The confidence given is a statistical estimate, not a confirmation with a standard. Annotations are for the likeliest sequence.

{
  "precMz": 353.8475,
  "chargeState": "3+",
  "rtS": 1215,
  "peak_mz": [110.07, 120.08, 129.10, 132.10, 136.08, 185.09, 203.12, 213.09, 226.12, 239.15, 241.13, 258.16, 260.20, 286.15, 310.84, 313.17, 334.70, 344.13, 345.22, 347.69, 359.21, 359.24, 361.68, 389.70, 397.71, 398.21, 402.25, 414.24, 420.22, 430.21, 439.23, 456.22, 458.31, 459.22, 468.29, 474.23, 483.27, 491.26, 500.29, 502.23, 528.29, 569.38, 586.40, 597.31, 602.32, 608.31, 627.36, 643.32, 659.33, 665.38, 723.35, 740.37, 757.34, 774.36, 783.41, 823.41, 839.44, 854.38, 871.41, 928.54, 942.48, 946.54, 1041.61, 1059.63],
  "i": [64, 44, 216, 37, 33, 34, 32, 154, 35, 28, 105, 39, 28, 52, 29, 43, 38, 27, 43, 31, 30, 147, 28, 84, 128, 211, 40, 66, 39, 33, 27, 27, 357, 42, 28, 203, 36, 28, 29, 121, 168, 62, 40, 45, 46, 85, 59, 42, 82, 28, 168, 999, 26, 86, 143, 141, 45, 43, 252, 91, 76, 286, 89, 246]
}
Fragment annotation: 258.16 -> a2; 286.15 -> b2; 313.17 -> b5++; 344.13 -> int(PDM); 361.68 -> b6-H2O++; 414.24 -> b3; 500.29 -> a4; 528.29 -> b4; 608.31 -> b5-NH3; 723.35 -> b6-NH3; 740.37 -> b6; 854.38 -> b7-NH3; 871.41 -> b7
Rank 1: REKNPDMVA
Certainty: firm
Also possible: none
Mods: none | Monoisotopic mass: 1058.5179 Da | Precursor error: +2.6 ppm | Bond coverage: 6 of 8 | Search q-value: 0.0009 | Taxon: Homo sapiens | Observed mass: 1058.521 Da | Residues whose order the peaks leave open: R1-E2, V8-A9
Looks chimeric with: TRTDKVRAL (3+), giving 132.10 -> y1; 359.24 -> y3; 458.31 -> y4; 474.23 -> b4; 586.40 -> y5; 602.32 -> b5; 928.54 -> b8

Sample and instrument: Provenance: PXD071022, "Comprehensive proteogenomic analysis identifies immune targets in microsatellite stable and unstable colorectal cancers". Species: Homo sapiens. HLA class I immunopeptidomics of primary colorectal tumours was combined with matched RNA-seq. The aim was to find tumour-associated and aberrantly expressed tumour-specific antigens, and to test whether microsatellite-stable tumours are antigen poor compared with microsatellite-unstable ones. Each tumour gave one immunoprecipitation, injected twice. The sample: material: primary tumor tissue (large intestine); clinical group: colorectal adenocarcinoma; extract: HLA class I peptides (W6/32 immunoprecipitation). No protease was added before measurement. These spectra were measured on Orbitrap Ascend.